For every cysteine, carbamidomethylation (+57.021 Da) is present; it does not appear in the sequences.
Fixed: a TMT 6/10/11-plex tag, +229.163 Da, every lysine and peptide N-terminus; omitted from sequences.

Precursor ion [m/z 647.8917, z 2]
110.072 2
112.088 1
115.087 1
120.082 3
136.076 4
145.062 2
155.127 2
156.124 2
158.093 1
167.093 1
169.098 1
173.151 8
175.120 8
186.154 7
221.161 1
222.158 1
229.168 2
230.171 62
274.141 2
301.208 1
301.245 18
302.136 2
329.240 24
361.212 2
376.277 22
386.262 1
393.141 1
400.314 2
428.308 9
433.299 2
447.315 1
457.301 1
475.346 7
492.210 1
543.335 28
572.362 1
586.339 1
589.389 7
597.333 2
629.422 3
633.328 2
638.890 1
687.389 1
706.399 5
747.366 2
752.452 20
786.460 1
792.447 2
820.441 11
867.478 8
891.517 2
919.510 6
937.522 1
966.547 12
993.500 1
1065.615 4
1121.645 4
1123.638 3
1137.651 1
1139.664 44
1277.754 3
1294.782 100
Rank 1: VVDYNVK, probability 99%
Modifications: only the fixed ones
Elemental formula: C54[13C]8H101N11[15N]2O16
Monoisotopic mass: 1293.7698 Da
Intensity explained: 73%
Bond coverage: 6 of 6
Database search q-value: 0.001
Source protein: Electron transfer flavoprotein subunit beta (fixA, Q0KDG0)
Protein's organism: Cupriavidus necator
Measured neutral mass: 1293.769 Da
Fragment matches: prec at 1294.78 | cleaved tag at 230.17 | b3 at 543.34 | b1 at 329.24 | y1 at 376.28 | y4 at 752.45 | a1 at 301.25 | y6 at 966.55 | b5 at 820.44 | b2 at 428.31 | y5 at 867.48 | y2 at 475.35 | y3 at 589.39 | b6 at 919.51 | b4 at 706.40 | immonium Y at 136.08 | a5 at 792.45 | a6 at 891.52 | a2 at 400.31 | y3-NH3 at 572.36 | prec-H2O^2+ at 638.89 | internal VDYN at 492.21 | internal DYN at 393.14

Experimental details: The sample comes from Cupriavidus necator H16. Sample details: strain: H16; material: cells. The digest was prepared with trypsin. Measured on Q Exactive. The software merged each recognised isotope cluster into one peak at charge 1.